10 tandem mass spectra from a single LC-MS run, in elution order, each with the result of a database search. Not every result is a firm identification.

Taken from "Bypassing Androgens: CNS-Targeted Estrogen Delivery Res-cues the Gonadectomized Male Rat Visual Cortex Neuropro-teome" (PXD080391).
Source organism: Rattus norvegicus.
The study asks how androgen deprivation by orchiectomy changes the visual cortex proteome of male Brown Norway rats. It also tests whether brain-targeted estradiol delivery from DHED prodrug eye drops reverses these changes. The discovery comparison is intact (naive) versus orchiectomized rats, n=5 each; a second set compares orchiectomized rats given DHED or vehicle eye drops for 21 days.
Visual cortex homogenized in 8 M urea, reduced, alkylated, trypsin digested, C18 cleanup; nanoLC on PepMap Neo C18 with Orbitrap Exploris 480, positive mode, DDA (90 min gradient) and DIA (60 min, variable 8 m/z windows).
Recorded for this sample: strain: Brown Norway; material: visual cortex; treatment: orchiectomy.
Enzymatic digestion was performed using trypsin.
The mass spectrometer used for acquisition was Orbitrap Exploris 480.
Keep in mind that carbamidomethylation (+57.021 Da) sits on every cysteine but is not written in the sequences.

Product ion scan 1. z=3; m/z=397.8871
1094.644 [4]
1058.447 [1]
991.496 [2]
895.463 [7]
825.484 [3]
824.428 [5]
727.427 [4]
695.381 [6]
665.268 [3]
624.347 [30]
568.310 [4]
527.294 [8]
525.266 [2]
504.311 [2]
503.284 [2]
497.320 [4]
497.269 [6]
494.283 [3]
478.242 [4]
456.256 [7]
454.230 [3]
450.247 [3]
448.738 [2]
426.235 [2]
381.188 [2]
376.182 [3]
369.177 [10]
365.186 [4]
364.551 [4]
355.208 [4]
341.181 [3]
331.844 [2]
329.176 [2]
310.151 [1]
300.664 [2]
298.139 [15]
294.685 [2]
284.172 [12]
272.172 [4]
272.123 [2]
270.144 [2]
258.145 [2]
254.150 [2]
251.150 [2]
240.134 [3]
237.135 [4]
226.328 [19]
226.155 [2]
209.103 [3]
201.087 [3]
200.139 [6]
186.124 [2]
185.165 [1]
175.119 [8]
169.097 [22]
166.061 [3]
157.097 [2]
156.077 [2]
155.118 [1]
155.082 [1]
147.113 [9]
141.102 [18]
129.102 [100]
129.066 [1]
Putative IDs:
1) AKPAEAPATAHK (0.99)
Molecular formula: C52H86N16O16
Calculated mass: 1190.6408 Da
Precursor neutral mass: 1190.639 Da
Fragment assignments: 129.102 y(1)-H2O, 147.113 y(1), 200.139 b(2), 240.134 b(5)-H2O²⁺, 270.144 internal PAT, 272.123 internal AEA, 284.172 y(2), 298.139 internal PAE, 310.151 internal TAH, 341.181 internal APAT, 355.208 y(3), 369.177 internal PAEA, 381.188 internal ATAH, 426.235 internal KPAE, 456.256 y(4), 478.242 internal PATAH, 497.269 b(5), 527.294 y(5), 568.310 b(6), 624.347 y(6), 695.381 y(7), 824.428 y(8), 895.463 y(9)

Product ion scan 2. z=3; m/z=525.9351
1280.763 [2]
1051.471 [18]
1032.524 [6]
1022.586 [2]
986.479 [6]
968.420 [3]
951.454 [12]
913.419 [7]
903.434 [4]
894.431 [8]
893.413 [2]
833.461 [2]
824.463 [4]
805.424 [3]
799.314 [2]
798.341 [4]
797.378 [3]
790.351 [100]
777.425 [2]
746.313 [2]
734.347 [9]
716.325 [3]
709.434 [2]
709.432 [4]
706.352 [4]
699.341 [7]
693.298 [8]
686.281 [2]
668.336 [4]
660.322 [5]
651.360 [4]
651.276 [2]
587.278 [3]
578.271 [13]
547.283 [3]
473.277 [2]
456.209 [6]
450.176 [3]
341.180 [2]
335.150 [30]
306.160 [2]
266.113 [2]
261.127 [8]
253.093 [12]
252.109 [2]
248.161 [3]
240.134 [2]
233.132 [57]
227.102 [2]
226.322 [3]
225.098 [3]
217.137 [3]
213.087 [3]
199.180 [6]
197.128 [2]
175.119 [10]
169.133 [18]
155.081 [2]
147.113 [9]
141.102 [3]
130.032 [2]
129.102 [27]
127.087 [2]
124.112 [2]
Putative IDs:
1) KQPGSGKNTMGDLSR (0.90)
Molecular formula: C63H110N22O23S
Calculated mass: 1574.7835 Da
Precursor neutral mass: 1574.783 Da
Fragment assignments: 175.119 y(1), 240.134 b(2)-NH3, 547.283 y(5), 660.322 y(13)²⁺, 893.413 y(8)
Probable second peptide in the scan: M[+15.9949]LPDKDCR, 2+, precursor 525.74. Ions: 261.127 b(2), 335.150 y(2), 450.176 y(3), 578.271 y(4), 693.298 y(5), 716.325 b(6), 790.351 y(6), 903.434 y(7)

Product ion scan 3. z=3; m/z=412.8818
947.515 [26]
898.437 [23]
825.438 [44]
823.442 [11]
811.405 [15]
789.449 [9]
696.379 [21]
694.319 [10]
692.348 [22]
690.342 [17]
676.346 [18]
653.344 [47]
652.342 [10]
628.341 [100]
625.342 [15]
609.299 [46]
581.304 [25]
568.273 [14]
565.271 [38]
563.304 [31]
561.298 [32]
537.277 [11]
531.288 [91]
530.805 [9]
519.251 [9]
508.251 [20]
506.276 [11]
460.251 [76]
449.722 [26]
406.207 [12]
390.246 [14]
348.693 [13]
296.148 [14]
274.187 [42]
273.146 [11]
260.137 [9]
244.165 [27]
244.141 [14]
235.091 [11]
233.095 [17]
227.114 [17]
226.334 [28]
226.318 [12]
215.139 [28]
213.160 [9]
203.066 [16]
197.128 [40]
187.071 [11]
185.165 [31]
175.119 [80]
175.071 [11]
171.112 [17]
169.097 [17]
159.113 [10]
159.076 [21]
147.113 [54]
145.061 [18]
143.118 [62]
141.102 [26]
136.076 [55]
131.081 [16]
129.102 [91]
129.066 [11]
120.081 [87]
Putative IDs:
1) SRYTTPAGEVR (0.99)
Molecular formula: C52H85N17O18
Calculated mass: 1235.6258 Da
Precursor neutral mass: 1235.624 Da
Fragment assignments: 136.076 Y immonium, 175.119 y(1), 227.114 b(2)-NH3, 244.141 b(2), 274.187 y(2), 296.148 b(5)-H2O²⁺, 460.251 y(4), 508.251 b(4), 531.288 y(5), 581.304 a(5), 609.299 b(5), 628.341 y(6)

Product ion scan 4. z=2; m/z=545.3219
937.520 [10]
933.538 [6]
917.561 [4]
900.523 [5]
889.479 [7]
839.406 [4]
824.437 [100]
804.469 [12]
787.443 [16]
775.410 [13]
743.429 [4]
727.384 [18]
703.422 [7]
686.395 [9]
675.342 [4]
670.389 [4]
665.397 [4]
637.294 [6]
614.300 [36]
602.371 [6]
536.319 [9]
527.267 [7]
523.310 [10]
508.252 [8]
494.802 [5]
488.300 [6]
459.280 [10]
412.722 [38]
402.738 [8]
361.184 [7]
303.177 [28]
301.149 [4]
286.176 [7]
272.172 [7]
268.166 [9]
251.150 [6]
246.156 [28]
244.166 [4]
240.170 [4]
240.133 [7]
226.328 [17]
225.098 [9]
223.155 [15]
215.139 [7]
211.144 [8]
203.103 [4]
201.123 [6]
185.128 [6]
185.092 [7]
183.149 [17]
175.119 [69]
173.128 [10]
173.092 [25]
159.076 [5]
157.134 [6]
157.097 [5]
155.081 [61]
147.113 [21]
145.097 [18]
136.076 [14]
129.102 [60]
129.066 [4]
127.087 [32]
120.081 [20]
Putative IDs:
1) TAITTASIRR (0.99)
Molecular formula: C45H84N16O15
Calculated mass: 1088.6302 Da
Precursor neutral mass: 1088.629 Da
Fragment assignments: 145.097 a(2), 155.081 b(2)-H2O, 173.092 b(2), 175.119 y(1), 268.166 b(3)-H2O, 286.176 b(3), 402.738 y(7)²⁺, 459.280 y(8)²⁺, 494.802 y(9)²⁺, 536.319 p-H2O²⁺, 602.371 y(5), 686.395 y(6)-NH3, 703.422 y(6), 787.443 y(7)-NH3, 804.469 y(7), 900.523 y(8)-NH3, 917.561 y(8)
Probable second peptide in the scan: GPLPLSSQHR, 2+, precursor 546.30. Ions: 527.267 y(4), 614.300 y(5), 727.384 y(6), 824.437 y(7), 937.520 y(8)

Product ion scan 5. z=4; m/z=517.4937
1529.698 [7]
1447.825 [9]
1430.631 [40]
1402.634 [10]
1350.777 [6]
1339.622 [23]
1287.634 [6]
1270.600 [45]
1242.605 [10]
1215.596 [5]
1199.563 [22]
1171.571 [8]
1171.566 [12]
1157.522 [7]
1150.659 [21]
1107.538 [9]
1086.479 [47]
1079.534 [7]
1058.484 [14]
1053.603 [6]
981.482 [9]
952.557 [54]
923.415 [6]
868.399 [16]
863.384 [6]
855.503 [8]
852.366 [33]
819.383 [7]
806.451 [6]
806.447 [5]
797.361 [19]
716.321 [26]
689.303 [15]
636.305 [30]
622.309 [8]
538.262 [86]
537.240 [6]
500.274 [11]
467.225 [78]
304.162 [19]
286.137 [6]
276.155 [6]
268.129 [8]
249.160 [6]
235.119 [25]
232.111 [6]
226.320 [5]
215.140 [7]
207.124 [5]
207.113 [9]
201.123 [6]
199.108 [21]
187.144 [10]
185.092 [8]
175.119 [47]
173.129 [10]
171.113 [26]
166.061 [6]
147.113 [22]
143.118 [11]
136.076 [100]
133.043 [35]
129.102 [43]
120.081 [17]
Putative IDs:
1) YCEKRDPHLACVAYER (0.99)
Molecular formula: C88H135N27O27S2
Calculated mass: 2065.9462 Da
Precursor neutral mass: 2065.946 Da
Fragment assignments: 133.043 C(cam) immonium, 136.076 Y immonium, 143.118 internal VA-CO, 171.113 internal VA, 175.119 y(1), 207.124 internal PH-CO, 235.119 internal PH, 304.162 y(2), 467.225 y(3), 538.262 y(4), 797.361 y(6), 852.366 b(6), 868.399 y(7), 981.482 y(8), 1058.484 a(8), 1086.479 b(8), 1171.566 a(9), 1199.563 b(9), 1215.596 y(10), 1242.605 a(10), 1270.600 b(10), 1402.634 a(11), 1430.631 b(11), 1529.698 b(12)
Probable second peptide in the scan: TPSLPTPPTREPKK, 3+, precursor 516.96. Ions: 147.113 y(1), 199.108 b(2), 286.137 b(3), 855.503 y(7), 952.557 y(8), 1053.603 y(9), 1150.659 y(10), 1350.777 y(12), 1447.825 y(13)

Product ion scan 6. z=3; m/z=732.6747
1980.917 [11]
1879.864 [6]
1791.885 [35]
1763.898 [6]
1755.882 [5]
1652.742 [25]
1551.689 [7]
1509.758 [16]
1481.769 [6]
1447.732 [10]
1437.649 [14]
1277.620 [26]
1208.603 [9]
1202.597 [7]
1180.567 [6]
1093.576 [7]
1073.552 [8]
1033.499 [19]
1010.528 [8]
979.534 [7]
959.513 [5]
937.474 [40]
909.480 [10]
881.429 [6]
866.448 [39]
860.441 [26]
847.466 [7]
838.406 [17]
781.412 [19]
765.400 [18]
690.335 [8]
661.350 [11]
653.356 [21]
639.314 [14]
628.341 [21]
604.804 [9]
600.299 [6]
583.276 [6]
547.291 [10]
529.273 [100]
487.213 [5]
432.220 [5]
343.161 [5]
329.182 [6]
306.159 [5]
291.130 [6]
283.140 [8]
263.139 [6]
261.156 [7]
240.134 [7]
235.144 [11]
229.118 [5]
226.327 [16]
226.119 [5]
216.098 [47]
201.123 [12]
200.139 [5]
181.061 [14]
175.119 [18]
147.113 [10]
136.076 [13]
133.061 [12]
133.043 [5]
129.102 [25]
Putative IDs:
1) SQTNLTNCPFHDQPHLMR (0.99)
Molecular formula: C92H142N30O29S2
Calculated mass: 2195.0000 Da
Precursor neutral mass: 2195.002 Da
Fragment assignments: 133.043 C(cam) immonium, 175.119 y(1), 216.098 b(2), 306.159 y(2), 329.182 internal TNL, 639.314 y(10)²⁺, 653.356 y(5), 781.412 y(6), 1033.499 y(8), 1180.567 y(9), 1277.620 y(10), 1437.649 y(11), 1551.689 y(12), 1652.742 y(13), 1879.864 y(15), 1980.917 y(16)

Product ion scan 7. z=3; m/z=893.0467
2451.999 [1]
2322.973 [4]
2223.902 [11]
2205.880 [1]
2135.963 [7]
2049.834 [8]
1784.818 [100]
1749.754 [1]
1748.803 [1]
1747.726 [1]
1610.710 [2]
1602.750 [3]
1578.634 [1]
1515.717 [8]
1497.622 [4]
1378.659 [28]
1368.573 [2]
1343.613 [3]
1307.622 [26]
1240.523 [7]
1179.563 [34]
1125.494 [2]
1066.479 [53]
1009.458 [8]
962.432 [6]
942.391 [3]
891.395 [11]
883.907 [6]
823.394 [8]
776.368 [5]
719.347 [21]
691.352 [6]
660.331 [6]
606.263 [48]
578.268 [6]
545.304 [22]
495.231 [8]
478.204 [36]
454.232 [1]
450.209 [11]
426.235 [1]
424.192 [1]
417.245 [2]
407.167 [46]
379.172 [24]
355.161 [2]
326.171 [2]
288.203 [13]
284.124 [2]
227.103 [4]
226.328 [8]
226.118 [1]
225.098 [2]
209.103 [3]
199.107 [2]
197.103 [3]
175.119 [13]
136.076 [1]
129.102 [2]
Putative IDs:
1) AGPEVSSPGTSESRDYDSNCVFCR (0.90)
Molecular formula: C108H165N33O43S2
Calculated mass: 2676.1180 Da
Precursor neutral mass: 2676.118 Da
Fragment assignments: 136.076 Y immonium, 175.119 y(1), 226.118 b(3), 355.161 b(4), 426.235 a(5), 454.232 b(5), 942.391 y(7), 1578.634 y(12), 2049.834 y(17), 2205.880 y(19)-H2O, 2223.902 y(19), 2322.973 y(20), 2451.999 y(21)

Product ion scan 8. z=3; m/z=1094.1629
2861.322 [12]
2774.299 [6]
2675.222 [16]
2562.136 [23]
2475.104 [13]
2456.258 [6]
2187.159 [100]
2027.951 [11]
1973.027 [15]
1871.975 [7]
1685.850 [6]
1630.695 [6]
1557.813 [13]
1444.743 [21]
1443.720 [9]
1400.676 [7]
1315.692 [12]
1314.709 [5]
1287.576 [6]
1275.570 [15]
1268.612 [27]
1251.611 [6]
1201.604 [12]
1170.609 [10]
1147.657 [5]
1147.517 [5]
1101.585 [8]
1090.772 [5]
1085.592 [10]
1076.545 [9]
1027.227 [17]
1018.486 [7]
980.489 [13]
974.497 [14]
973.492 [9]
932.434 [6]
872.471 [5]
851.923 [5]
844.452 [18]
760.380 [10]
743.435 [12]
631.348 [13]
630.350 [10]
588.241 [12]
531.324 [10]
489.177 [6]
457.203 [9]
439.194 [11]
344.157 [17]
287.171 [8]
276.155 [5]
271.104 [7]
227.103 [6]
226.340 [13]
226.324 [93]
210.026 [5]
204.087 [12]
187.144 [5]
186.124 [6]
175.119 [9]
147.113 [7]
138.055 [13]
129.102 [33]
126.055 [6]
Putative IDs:
1) SGSGMSVISSSSADQRLPEEPSSEDEQQVEK (0.90)
Molecular formula: C131H214N38O58S
Calculated mass: 3279.4685 Da
Precursor neutral mass: 3279.467 Da
Fragment assignments: 129.102 y(1)-H2O, 147.113 y(1), 271.104 b(4)-H2O, 276.155 y(2), 489.177 b(6)-H2O, 588.241 b(7)-H2O, 631.348 y(5), 760.380 y(6), 1275.570 y(11), 1630.695 y(14), 2027.951 y(17), 2475.104 y(22), 2562.136 y(23), 2675.222 y(24), 2774.299 y(25), 2861.322 y(26)
Probable second peptide in the scan: TLTGKEIEIDIEPTDKVER, 2+, precursor 1093.58. Ions: 175.119 y(1), 531.324 y(4), 844.452 y(7), 872.471 b(8), 973.492 y(8), 1201.604 y(10), 1685.850 y(14)

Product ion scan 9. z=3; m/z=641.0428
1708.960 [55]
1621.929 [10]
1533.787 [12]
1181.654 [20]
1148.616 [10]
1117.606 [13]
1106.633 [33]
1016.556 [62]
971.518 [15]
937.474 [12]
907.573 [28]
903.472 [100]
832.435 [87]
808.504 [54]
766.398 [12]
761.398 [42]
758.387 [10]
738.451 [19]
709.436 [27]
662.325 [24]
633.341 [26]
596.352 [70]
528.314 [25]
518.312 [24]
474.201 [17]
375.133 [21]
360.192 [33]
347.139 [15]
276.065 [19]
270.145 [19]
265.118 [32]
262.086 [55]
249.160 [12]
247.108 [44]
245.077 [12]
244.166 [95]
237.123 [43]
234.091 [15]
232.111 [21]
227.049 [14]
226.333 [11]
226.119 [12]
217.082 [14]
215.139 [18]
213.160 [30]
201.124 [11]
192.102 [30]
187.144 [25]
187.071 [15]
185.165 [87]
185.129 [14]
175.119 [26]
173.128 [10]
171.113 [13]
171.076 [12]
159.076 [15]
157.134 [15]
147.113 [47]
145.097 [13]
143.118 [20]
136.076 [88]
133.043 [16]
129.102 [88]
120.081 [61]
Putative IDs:
1) VLSSTTLLPRDPLPQGVK (0.90)
Molecular formula: C86H149N23O26
Calculated mass: 1920.1044 Da
Precursor neutral mass: 1920.107 Da
Fragment assignments: 129.102 y(1)-H2O, 147.113 y(1), 185.165 a(2), 213.160 b(2), 528.314 y(5), 738.451 y(7), 1106.633 y(10), 1621.929 y(15), 1708.960 y(16)

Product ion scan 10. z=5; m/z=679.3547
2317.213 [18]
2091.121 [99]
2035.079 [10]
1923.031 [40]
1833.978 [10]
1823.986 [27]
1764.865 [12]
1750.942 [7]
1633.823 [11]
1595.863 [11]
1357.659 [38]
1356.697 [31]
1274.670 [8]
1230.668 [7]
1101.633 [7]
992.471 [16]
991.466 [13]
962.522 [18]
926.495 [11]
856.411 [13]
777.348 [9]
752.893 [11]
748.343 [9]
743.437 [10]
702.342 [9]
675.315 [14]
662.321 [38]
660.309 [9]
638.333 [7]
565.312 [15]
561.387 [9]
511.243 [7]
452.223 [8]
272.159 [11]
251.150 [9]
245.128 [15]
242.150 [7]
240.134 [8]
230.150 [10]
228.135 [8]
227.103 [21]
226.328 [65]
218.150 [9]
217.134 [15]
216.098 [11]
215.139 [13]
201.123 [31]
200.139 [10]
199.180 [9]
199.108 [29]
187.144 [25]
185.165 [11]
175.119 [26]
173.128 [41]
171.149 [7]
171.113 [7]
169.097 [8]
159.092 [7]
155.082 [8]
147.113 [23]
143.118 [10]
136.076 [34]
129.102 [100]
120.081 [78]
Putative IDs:
1) SQSLTNAFNLPEPAPPRPSLSQDEVKAETIR (0.60)
Precursor neutral mass: 3391.737 Da
Fragment assignments: 120.081 F immonium, 175.119 y(1), 216.098 b(2), 638.333 y(11)²⁺, 702.342 b(7), 1923.031 y(17), 2091.121 y(19), 2317.213 y(21)